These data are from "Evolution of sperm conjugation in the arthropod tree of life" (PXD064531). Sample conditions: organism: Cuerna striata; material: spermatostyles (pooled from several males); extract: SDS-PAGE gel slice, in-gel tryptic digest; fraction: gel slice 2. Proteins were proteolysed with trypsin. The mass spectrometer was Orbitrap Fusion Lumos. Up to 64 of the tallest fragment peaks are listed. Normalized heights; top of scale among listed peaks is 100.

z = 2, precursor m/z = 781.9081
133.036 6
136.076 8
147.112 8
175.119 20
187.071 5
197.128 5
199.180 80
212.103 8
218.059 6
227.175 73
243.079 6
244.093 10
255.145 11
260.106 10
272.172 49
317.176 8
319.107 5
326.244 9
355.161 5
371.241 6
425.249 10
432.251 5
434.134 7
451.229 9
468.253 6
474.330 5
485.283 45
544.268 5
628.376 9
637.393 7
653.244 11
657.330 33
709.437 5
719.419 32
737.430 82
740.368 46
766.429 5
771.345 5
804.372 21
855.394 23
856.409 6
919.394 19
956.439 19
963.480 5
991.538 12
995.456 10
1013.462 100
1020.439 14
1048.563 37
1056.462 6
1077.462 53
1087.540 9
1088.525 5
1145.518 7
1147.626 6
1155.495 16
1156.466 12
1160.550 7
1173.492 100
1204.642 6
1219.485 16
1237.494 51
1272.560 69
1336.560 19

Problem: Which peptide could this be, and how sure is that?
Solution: ATGEGVGPQEYTLIK
How sure: confident, 99%
Also possible: none found

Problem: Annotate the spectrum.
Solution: immonium Y = 136.076, y1 = 147.112, b3-H2O = 212.103, y4 = 474.330, y5 = 637.393, y6 = 766.429, y8 = 991.538, y9 = 1048.563, y10 = 1147.626, b12-NH3 = 1173.492, y11 = 1204.642
Likely interfering peptide: LIVC[+57.0215]GTDM[+15.9949]GDNVPR, 2+, precursor 781.87. Ions: y1 = 175.119, b2 = 227.175, y2 = 272.172, b3 = 326.244, y3 = 371.241, y4 = 485.283, y6 = 657.330, y8 = 919.394, y9 = 1020.439, y10 = 1077.462, y11 = 1237.494, y12 = 1336.560